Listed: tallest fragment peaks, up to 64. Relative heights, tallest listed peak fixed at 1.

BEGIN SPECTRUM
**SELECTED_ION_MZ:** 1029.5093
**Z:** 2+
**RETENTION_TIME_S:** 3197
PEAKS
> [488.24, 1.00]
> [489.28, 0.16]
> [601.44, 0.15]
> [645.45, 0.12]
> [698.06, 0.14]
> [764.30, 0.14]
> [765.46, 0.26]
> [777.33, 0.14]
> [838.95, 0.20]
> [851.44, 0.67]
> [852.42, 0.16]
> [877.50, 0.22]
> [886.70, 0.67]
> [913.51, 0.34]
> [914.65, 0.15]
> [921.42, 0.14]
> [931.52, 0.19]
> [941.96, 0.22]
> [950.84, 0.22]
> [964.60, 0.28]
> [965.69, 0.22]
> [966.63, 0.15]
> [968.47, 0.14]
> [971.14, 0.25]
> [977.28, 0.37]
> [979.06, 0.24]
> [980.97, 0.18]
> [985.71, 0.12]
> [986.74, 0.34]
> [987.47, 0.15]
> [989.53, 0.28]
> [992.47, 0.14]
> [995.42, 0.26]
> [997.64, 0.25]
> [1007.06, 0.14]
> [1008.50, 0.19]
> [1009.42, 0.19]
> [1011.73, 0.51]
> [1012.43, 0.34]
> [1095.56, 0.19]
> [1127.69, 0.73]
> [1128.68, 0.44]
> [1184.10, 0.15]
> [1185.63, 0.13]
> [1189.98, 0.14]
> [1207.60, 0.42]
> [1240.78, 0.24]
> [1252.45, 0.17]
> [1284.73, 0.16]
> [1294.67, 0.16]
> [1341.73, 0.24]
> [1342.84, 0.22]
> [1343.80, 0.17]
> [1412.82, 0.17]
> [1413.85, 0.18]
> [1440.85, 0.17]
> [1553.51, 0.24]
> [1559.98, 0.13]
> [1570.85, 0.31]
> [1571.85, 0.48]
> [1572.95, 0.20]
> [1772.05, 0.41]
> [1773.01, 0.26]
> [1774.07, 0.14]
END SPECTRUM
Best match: TGQPDFATIYISYIPDEK (99%)
Mods: none; Elemental formula: C95H140N20O31; Theoretical neutral mass: 2056.9993 Da; Error: +2.3 ppm; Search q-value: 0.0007; Source protein: NADPH-dependent 7-cyano-7-deazaguanine reductase (queF, O31678); Organism: Bacillus subtilis; Observed mass: 2057.004 Da
Peak annotations: y(4)+ at 488.24, y(4)+ M+1 at 489.28, y(5)+ at 601.44, y(6)+ at 764.30, y(7)+ at 851.44, y(7)+ M+1 at 852.42, y(15)++ at 886.70, b(9)-H2O+ at 913.51, b(9)-H2O+ M+1 at 914.65, b(9)+ at 931.52, y(16)++ at 950.84, y(8)+ at 964.60, y(17)++ at 979.06, y(9)+ at 1127.69, y(9)+ M+1 at 1128.68, b(11)+ at 1207.60, y(10)+ at 1240.78, b(12)+ at 1294.67, y(11)+ at 1341.73, y(11)+ M+1 at 1342.84, y(12)+ at 1412.82, y(12)+ M+1 at 1413.85, b(13)-NH3+ at 1440.85, y(13)+ at 1559.98, b(14)+ at 1570.85, y(15)+ at 1772.05, y(15)+ M+1 at 1773.01

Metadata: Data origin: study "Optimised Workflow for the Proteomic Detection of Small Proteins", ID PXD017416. The specimen is from Bacillus subtilis subsp. subtilis str. 168. The sample: strain: 168 trp+; material: cells (intracellular proteins); extract: Lys-C digest; method: LTQ Orbitrap Elite, CID. Fragmentation method: CID. Low-resolution MS/MS; allow 0.5 m/z on fragment masses.